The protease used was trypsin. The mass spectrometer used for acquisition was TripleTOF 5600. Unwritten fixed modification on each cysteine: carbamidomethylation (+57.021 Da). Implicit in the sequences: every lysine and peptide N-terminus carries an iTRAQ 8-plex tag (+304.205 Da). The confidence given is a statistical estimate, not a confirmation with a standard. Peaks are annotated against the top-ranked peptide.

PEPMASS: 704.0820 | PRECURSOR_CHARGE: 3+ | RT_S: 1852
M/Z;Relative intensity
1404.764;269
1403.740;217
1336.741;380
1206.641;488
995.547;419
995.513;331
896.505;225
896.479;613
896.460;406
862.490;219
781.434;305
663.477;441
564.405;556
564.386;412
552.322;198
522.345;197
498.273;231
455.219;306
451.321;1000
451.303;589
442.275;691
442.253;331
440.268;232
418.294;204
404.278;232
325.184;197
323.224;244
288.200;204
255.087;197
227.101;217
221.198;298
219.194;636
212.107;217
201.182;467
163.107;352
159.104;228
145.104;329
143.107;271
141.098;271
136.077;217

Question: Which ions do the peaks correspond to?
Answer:
451.321 → y1 +K
564.405 → y2 +I
663.477 → y3 +V
442.275 → b1 +H
896.479 → b5
995.547 → b6 +V
498.273 → b6²⁺
1206.641 → b8 +PN

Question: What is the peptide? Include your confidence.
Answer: HPEIDVPNLQVIK, 99%

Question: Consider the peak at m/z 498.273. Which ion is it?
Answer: m/z 498.273 is b6²⁺: the first 6 residues (HPEIDV), charge 2+.

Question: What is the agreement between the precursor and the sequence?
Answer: Calculation gives m/z 704.0875, hence an error of -7.8 ppm.

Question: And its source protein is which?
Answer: Plectin/eS10 N-terminal domain-containing protein (Ahy_A05g022447, A0A445D0P5), residues 32 to 44; the same sequence is also encoded elsewhere (other genes: 3).

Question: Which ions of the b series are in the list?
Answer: b1, b5, b6 and b8.